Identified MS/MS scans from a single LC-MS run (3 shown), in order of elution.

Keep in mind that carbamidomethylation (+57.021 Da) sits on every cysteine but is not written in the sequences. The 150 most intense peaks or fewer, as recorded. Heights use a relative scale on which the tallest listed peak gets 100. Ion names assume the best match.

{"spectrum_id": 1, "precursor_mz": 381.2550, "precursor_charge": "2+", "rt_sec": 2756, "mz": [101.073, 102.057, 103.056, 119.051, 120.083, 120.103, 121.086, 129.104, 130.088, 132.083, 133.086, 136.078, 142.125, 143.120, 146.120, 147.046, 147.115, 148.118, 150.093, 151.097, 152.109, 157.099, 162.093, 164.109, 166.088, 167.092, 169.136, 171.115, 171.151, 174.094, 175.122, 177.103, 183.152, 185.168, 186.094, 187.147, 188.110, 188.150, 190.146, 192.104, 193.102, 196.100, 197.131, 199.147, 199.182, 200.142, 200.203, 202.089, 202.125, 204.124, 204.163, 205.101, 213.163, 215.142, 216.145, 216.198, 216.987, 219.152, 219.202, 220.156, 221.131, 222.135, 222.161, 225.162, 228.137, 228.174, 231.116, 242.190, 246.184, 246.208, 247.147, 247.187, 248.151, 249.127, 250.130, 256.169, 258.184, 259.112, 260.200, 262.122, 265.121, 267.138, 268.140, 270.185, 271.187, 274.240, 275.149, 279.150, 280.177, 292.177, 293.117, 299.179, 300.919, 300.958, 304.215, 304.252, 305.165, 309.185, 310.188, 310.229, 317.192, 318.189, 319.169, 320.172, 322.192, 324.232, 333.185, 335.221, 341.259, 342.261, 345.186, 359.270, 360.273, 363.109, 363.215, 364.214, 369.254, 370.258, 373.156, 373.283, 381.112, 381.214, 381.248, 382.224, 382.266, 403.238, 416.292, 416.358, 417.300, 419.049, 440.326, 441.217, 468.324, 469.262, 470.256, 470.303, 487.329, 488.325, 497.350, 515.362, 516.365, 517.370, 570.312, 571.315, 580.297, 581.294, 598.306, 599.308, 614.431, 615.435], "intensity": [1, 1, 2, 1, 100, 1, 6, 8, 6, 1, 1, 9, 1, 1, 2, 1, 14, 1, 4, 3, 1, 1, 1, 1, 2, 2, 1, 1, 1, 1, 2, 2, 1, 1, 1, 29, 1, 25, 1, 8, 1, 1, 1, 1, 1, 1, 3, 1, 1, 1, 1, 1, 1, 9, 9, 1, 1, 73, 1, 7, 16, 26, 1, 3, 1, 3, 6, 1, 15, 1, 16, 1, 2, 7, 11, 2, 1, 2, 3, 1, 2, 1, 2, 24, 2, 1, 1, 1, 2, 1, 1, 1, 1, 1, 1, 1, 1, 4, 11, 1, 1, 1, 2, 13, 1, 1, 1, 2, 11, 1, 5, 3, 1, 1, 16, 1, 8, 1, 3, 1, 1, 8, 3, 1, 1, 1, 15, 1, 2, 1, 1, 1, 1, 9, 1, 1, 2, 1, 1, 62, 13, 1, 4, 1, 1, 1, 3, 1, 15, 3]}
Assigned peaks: y1 = 147.12, y2 = 246.18, y3 = 359.27, y4 = 416.29, y5 = 515.36, y5++ = 258.18, y6 = 614.43, b2 = 247.15, b4 = 403.24, y1-H2O = 129.10, y1-NH3 = 130.09, y2-H2O = 228.17, y3-H2O = 341.26, a2 = 219.15, GL-CO internal = 143.12, VG internal = 157.10, GL internal = 171.12, VV-CO internal = 171.15, LV-CO internal = 185.17, VV internal = 199.15, LV internal = 213.16, VVG internal = 256.17, VGL internal = 270.19, VVGL internal = 369.25, Imm-F = 120.08, Imm-F isotope = 121.09, y1 isotope = 148.12, a2 isotope = 220.16, y2 isotope = 247.19, b2 isotope = 248.15, VGL internal isotope = 271.19, y3-H2O isotope = 342.26, y3 isotope = 360.27, VVGL internal isotope = 370.26, y5 isotope = 516.37, y5 2nd isotope = 517.37, y6 isotope = 615.44
Sequences that fit:
1) FVVGLVK	99%
Elemental formula: C38H64N8O8
Order not fixed by the main ion series: none

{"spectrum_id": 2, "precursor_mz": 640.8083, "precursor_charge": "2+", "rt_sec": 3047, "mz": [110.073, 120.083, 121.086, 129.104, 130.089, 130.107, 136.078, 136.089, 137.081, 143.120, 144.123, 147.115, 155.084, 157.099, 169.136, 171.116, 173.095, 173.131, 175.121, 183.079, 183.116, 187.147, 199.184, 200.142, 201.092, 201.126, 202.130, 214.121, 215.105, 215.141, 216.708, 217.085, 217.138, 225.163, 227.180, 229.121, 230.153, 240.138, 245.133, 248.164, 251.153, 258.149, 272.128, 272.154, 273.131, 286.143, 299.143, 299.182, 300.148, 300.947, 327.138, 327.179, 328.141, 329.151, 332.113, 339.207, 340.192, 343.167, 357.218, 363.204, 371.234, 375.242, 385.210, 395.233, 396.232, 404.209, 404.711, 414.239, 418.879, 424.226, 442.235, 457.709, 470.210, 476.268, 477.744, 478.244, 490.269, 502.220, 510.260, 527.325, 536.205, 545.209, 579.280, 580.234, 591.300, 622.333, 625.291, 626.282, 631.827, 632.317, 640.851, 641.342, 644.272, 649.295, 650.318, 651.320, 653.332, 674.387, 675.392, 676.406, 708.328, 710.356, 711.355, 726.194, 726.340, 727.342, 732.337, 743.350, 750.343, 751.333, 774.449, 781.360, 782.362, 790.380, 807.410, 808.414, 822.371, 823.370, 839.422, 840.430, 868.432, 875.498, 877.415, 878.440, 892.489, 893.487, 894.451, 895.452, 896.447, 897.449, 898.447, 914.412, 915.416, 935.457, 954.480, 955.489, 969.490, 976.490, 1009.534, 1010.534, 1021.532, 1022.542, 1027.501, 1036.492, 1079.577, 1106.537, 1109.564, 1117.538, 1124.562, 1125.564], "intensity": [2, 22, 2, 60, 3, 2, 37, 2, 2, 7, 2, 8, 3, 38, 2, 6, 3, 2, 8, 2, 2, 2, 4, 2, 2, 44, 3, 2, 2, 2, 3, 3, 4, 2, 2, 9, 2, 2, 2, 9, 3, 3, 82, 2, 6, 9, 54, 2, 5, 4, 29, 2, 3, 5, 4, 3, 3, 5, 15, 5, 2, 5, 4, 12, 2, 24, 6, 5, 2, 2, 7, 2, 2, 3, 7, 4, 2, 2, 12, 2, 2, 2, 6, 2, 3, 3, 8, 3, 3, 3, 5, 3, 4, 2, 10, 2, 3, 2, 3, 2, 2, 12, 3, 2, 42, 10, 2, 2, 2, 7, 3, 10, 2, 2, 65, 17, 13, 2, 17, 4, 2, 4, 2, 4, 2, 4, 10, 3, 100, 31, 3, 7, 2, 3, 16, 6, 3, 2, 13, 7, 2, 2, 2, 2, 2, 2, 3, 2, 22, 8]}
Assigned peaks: y1 = 175.12, y3 = 375.24, y4 = 490.27, y5 = 653.33, y6 = 710.36, y7 = 807.41, y7++ = 404.21, y8 = 954.48, y8++ = 477.74, y9 = 1117.54, b2 = 327.14, y7-NH3 = 790.38, a2 = 299.14, Imm-F = 120.08, Imm-Y = 136.08, Imm-F isotope = 121.09, Imm-Y isotope = 137.08, a2 isotope = 300.15, b2 isotope = 328.14, y7++ isotope = 404.71, y8++ isotope = 478.24, y6 isotope = 711.36, y7 isotope = 808.41, y8 isotope = 955.49
Sequences that fit:
1) YYFPGYDSLR	99%
Elemental formula: C62H81N13O17
Order not fixed by the main ion series: S8-L9
Probable co-eluting peptide: GVDIGITDDFTK (2+, m/z 640.83): y1 = 147.12, b2 = 157.10, y2 = 248.16, b3 = 272.13, b4 = 385.21, y3 = 395.23, b5 = 442.24, y4 = 510.26, y5 = 625.29, y6 = 726.34, y7 = 839.42, y8 = 896.45, y9 = 1009.53, y10 = 1124.56

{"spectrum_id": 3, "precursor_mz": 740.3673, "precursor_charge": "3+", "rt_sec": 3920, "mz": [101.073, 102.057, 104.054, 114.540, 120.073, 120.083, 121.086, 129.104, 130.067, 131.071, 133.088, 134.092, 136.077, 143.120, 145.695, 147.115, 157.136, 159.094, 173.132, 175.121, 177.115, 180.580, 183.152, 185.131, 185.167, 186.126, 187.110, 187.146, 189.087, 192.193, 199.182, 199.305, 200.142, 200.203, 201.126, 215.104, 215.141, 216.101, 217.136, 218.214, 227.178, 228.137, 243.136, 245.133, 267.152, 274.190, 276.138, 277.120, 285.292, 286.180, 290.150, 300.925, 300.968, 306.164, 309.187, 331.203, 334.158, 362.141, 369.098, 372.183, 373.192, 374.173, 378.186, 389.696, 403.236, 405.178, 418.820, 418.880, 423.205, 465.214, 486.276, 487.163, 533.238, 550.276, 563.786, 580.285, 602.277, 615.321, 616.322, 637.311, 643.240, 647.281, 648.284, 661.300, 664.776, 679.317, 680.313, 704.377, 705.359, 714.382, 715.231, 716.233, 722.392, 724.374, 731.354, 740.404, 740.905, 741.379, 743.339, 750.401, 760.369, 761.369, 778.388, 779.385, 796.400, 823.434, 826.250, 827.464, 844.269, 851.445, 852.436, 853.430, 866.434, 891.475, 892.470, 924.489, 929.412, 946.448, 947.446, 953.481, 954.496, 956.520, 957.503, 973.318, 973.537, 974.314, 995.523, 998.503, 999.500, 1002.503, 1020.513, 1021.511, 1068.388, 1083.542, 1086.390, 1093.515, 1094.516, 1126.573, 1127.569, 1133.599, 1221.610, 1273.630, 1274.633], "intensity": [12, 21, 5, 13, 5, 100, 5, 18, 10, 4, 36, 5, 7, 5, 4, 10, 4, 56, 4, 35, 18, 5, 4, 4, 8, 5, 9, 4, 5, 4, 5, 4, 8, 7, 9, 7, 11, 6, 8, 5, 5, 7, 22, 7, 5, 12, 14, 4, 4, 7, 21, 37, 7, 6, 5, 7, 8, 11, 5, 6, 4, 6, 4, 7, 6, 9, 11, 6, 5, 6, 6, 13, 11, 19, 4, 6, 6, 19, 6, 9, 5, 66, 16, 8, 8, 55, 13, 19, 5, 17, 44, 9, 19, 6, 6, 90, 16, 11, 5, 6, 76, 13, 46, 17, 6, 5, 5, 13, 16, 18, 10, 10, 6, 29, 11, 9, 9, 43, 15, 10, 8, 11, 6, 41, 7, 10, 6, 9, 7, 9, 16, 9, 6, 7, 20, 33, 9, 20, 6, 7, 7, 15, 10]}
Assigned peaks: y1 = 175.12, y2 = 290.15, y3 = 405.18, y4 = 533.24, y5 = 647.28, y6 = 760.37, y7 = 946.45, y8 = 1093.52, b3 = 331.20, b6 = 704.38, b7 = 851.45, b8 = 998.50, b9 = 1126.57, b9++ = 563.79, b10 = 1273.63, y6-NH3 = 743.34, y7-NH3 = 929.41, y7-NH3++ = 465.21, b12-NH3++ = 778.39, PFE internal = 374.17, FFQ internal = 423.21, Imm-Q = 101.07, Imm-E = 102.06, Imm-F = 120.08, Imm-W = 159.09, Imm-F isotope = 121.09, y5 isotope = 648.28, y6 isotope = 761.37, y7 isotope = 947.45, b8 isotope = 999.50, y8 isotope = 1094.52, b9 isotope = 1127.57, b10 isotope = 1274.63
Sequences that fit:
1) KTTPFEFFQFWLNQDDR	99%
Elemental formula: C105H143N25O29
Order not fixed by the main ion series: K1-T3, P4-E6

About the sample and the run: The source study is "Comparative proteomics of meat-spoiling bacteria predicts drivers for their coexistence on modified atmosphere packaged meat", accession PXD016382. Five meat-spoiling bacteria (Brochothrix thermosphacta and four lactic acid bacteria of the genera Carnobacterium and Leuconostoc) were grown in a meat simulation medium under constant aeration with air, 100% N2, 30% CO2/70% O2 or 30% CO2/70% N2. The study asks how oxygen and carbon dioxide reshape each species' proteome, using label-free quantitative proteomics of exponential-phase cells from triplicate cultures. Recorded for this sample: material: bacterial cells; medium: meat simulation medium; time: exponential growth phase. The proteins underwent trypsin digestion. How were the spectra acquired? On Q Exactive HF-X, using HCD.